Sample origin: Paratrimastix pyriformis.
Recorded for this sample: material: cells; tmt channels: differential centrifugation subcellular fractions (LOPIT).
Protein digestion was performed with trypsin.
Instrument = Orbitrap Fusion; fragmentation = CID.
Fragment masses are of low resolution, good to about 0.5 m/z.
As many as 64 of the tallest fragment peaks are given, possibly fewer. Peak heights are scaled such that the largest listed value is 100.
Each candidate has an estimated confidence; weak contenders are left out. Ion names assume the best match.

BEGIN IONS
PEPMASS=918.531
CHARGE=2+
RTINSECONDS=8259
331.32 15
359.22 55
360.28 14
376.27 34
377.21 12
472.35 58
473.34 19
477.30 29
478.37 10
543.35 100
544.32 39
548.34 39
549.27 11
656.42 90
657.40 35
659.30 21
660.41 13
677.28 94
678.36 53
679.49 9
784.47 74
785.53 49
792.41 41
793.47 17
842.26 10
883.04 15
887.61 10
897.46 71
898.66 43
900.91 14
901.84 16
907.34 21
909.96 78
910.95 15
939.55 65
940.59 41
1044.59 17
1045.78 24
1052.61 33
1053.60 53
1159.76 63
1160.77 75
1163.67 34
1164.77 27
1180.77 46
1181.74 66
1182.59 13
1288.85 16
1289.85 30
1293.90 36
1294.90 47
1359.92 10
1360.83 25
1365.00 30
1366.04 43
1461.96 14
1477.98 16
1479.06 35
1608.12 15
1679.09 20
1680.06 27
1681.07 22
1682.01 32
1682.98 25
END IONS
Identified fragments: 376.27 (y1) | 477.30 (y2) | 548.34 (y3) | 677.28 (y4) | 792.41 (y5) | 939.55 (y6) | 1052.61 (y7) | 1180.77 (y8) | 1293.90 (y9) | 1477.98 (y11) | 359.22 (b1) | 472.35 (b2) | 543.35 (b3) | 656.42 (b4) | 784.47 (b5) | 897.46 (b6) | 1044.59 (b7) | 1159.76 (b8) | 1288.85 (b9) | 659.30 (y4-H2O) | 331.32 (a1) | 360.28 (b1 isotope) | 377.21 (y1 isotope) | 473.34 (b2 isotope) | 478.37 (y2 isotope) | 544.32 (b3 isotope) | 549.27 (y3 isotope) | 657.40 (b4 isotope) | 678.36 (y4 isotope) | 793.47 (y5 isotope) | 940.59 (y6 isotope)
Candidate: [+229.1629]-ELAIQIFDEATK[+229.1629]
Conf.: 0.99
PTMs: a TMT 6/10/11-plex tag on the N-terminus and a TMT 6/10/11-plex tag on K12
Backbone bonds with an ion: 11 of 11
Protein match: RNA helicase (PAPYR_5201, A0ABQ8UI66)
Taxon: Paratrimastix pyriformis